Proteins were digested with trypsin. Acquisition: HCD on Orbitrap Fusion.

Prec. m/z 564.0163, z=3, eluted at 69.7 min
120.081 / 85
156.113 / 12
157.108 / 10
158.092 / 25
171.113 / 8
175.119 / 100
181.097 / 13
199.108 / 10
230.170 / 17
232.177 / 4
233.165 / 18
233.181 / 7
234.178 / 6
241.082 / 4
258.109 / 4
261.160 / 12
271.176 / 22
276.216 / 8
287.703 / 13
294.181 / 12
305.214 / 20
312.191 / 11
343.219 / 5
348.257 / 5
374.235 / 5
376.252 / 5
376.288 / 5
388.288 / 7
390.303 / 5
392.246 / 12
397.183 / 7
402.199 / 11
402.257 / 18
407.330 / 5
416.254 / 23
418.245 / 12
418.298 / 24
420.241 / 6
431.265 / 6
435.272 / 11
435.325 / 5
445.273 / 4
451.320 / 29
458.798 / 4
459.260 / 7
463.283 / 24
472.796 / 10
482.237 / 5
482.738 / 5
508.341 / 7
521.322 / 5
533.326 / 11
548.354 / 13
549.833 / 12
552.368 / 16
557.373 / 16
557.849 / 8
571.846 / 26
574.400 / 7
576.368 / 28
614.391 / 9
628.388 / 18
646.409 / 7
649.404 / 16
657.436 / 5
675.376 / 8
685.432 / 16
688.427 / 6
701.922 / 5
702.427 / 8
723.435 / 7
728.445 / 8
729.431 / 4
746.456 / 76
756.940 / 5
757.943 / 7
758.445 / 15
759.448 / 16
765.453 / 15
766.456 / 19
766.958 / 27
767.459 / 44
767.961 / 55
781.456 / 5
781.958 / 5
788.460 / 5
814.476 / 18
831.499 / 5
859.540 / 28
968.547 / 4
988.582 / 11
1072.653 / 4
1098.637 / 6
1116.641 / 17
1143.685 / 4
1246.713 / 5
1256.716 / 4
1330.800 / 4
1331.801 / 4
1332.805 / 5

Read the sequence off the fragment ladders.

Given a precursor m/z of 564.0163 and a charge of 3+, the neutral mass equals 1689.027 Da.

In the y series, reading runs from the C-terminus and begins at water plus a proton (19.018):
y1 175.119: +156.101 = R
y3 435.272: +260.153 = perhaps F + L/I (order unknown)
y4 548.354: +113.082 = L/I
y5 649.404: +101.050 = T
y6 746.456: +97.052 = P
y7 859.540: +113.084 = L/I
y8 988.582: +129.042 = E
y9 1116.641: +128.059 = Q
End of the y ladder to MH+: 573.39 = perhaps L/I + R, after taking off the terminal +304.21 (order unknown)

b series from the N-terminal end, starting value H+ (1.007):
b1 418.298: +417.291 = L/I with the terminal +304.21
b2 574.400: +156.102 = R
b4 831.499: +257.099 = perhaps A + W, or C(+57.02) + P, or E + Q (order unknown)

Together the steps give [+304.2071]-LRQELPTL<gap 260.153>R, with each open stretch written as its mass. Leu and Ile weigh the same, so both are written L.

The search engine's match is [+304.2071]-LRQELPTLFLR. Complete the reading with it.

FL weighs 260.152, for the gap of 260.153.
The peptide's calculated mass is 1689.026 Da.

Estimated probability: 99%
Explained peaks: Imm-F 120.081; y1-H2O 157.108; y1-NH3 158.092; int PT-CO 171.113; y1 175.119; int PT-H2O 181.097; int PT 199.108; int LF-CO 233.165; int QE 258.109; int LF 261.160; y2-NH3 271.176; b2++ 287.703; int LPT-H2O 294.181; intact tag 305.214; int LPT 312.191; b3-NH3++ 343.219; a1 390.303; b4++ 416.254; y3-NH3 418.245; b1 418.298; y3 435.272; int PTLF 459.260; b5++ 472.796; b6++ 521.322; y4 548.354; b2-NH3 557.373; b7++ 571.846; b2 574.400; b8++ 628.388; y5 649.404; b3-NH3 685.432; b9++ 701.922; y6-H2O 728.445; y6-NH3 729.431; y6 746.456; b4-NH3 814.476; b4 831.499; y7 859.540; y8 988.582; y9-H2O 1098.637; y9 1116.641